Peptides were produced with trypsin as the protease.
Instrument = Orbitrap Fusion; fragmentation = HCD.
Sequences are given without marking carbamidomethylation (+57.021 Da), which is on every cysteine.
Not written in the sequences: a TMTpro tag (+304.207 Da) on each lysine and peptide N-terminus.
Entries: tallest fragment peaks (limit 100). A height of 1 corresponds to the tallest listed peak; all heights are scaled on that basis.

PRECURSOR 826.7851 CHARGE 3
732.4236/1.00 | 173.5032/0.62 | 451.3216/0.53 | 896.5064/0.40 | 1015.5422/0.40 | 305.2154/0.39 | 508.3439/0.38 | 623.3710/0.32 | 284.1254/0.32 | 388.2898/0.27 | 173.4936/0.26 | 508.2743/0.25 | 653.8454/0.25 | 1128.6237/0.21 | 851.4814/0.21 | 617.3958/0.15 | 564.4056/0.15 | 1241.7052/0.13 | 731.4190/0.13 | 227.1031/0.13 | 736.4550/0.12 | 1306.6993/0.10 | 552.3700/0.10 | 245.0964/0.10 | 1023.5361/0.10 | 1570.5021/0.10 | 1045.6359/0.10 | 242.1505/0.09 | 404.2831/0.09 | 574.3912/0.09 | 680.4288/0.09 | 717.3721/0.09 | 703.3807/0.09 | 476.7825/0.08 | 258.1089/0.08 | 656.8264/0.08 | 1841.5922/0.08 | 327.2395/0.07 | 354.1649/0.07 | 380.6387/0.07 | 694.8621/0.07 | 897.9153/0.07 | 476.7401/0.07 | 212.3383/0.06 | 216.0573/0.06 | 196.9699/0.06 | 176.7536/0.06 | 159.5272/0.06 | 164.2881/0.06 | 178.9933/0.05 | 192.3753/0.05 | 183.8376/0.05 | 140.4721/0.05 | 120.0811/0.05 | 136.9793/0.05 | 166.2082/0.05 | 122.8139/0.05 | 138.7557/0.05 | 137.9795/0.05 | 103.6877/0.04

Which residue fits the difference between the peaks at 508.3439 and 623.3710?
The difference is 115.0271, which corresponds to aspartate (D), residue mass 115.0269.

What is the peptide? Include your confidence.
  GIAADPEGLLQEEDLDGK - highly likely

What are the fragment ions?
732.4236 is b(5)+ | 451.3216 is y(1)+ | 1015.5422 is b(8)+ | 305.2154 is tag ion | 508.3439 is y(2)+ | 623.3710 is y(3)+ | 284.1254 is int(ADP) | 1128.6237 is b(9)+ | 851.4814 is y(5)+ | 617.3958 is b(4)+ | 1241.7052 is b(10)+ | 736.4550 is y(4)+ | 258.1089 is int(AAD)

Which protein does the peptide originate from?
Mitotic checkpoint serine/threonine-protein kinase BUB1 beta (Bub1b, Q9Z1S0), residues 623 to 640.

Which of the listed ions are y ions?
y1, y2, y3, y4 and y5.

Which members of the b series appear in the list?
b4, b5, b8, b9 and b10.